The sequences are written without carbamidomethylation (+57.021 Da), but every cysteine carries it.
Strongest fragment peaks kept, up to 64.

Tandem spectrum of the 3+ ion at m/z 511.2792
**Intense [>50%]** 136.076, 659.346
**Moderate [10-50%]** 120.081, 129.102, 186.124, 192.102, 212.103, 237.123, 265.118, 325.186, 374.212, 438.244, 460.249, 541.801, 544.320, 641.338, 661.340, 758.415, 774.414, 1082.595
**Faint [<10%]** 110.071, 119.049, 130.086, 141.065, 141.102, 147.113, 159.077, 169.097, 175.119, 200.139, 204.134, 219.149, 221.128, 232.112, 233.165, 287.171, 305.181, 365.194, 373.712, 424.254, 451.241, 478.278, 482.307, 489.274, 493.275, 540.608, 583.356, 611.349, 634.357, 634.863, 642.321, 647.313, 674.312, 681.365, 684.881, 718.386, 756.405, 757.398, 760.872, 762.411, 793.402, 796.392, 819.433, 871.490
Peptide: YTGKPNLVN(+0.98)GLQAR (confident)
PTMs: deamidation on N9
Molecular formula: C67H110N20O21
Calculated mass: 1530.8154 Da
From protein: Ergosterol biosynthetic protein 28 homolog (ERG28, Q9UKR5)
Position in protein: 38-51
Order not shown by the fragments: G3-K4, N6-L7, G10-L11, Q12-A13
Peaks accounted for:
136.076  immonium Y
141.065  internal TG-H2O
159.077  internal TG
175.119  y1
186.124  internal GK
212.103  internal PN
237.123  a2
265.118  b2
287.171  internal TGK
325.186  internal PNL
374.212  y3
424.254  internal PNLV
493.275  y9^2
541.801  y10^2
544.320  y5
634.357  y12^2
634.863  y12^2 13C
642.321  y6-NH3
659.346  y6
684.881  y13^2
756.405  b7-H2O
758.415  y7
774.414  b7
1082.595  y10

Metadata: This sample is of Homo sapiens origin. Recorded for this sample: run type: fraction series; strain: Hep3B; material: cells; health: hepatocellular carcinoma; method: Q Exactive, data-dependent LC-MS/MS; fraction: fraction 4. MS/MS fragmentation: HCD.